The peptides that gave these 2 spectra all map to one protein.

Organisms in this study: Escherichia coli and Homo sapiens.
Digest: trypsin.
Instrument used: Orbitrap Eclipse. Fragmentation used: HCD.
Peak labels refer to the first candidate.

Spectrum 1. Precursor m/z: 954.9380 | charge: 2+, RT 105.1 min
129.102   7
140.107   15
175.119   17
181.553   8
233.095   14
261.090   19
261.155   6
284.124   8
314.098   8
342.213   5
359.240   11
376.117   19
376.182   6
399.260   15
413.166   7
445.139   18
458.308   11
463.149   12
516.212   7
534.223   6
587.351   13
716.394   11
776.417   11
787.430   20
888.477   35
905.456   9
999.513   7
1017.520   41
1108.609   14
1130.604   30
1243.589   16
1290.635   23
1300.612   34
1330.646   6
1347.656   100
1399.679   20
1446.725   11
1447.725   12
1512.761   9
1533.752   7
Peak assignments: y1+ = 175.119; y2+ = 359.240; y3+ = 458.308; y4+ = 587.351; y5+ = 716.394; y6+ = 787.430; y7+ = 888.477; y8+ = 1017.520; y9+ = 1130.604; y10+ = 1290.635; y11+ = 1347.656; y12+ = 1446.725; y13+ = 1533.752; b2+ = 261.090; b3+ = 376.117; b4+ = 463.149; y2-NH3+ = 342.213; y8-H2O+ = 999.513; b4-H2O+ = 445.139; a2+ = 233.095; y12+ 13C = 1447.725
Sequences that fit:
1) MEDSVGC(+57.02)LETAEEVK(+56.03)R - 0.90

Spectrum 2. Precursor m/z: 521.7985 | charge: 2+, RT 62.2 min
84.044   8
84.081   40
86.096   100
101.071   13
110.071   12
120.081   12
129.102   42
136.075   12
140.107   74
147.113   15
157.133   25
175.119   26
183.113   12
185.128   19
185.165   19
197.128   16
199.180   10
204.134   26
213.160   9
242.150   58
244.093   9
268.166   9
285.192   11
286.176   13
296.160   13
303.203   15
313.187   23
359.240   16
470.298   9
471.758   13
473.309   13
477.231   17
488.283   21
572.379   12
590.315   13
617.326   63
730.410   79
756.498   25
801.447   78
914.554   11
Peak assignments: y1+ = 175.119; y2+ = 359.240; y3+ = 488.283; y4+ = 617.326; y5+ = 730.410; y6+ = 801.447; b3+ = 242.150; b4+ = 313.187; a2+ = 101.071; a4+ = 285.192; int. AL-CO = 157.133; int. AL = 185.128; E-H2O immonium = 84.044; L/I immonium = 86.096
Sequences that fit:
1) GALALEEK(+56.03)R - 0.90

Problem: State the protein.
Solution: Myosin-9 (MYH9, P35579, Homo sapiens).